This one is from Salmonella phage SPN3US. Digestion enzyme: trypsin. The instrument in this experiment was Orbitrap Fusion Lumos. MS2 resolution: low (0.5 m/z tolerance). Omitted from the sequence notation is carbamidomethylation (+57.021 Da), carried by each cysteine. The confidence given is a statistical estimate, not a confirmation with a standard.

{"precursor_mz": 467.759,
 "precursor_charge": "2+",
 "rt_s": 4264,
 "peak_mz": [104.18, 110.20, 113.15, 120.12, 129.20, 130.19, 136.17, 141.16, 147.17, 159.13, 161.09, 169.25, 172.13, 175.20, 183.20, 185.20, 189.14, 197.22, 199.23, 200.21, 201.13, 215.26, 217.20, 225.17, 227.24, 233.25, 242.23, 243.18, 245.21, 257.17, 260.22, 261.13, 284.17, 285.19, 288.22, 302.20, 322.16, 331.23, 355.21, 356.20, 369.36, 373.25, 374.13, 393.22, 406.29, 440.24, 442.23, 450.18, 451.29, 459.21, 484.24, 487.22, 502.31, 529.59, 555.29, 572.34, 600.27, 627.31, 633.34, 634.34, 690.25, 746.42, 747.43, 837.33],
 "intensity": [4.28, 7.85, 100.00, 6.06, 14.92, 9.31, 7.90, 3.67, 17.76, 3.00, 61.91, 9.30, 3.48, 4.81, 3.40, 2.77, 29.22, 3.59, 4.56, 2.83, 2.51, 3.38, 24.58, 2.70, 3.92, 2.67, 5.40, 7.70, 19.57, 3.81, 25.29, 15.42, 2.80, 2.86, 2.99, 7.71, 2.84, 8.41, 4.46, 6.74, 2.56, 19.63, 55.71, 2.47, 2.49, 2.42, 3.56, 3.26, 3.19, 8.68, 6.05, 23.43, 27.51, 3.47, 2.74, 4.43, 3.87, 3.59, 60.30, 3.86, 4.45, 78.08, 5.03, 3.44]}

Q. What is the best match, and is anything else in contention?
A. GMLMELLK (0.99)

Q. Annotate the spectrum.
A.
y1 147.17
y2 260.22
y3 373.25
y4 502.31
y5 633.34
y6 746.42
y6^2+ 374.13
b2 189.14
b3 302.20
y1-H2O 129.20
y2-H2O 242.23
y4-H2O 484.24
b3-H2O 284.17
a2 161.09
Imm-M 104.18
y5 isotope 634.34
y6 isotope 747.43

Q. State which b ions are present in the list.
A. b2 and b3.

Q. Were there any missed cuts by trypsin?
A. No.

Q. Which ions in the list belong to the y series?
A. y1, y2, y3, y4, y5 and y6.

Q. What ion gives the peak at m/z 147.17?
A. m/z 147.17 corresponds to y1, i.e. the last residue (K), charge 1+.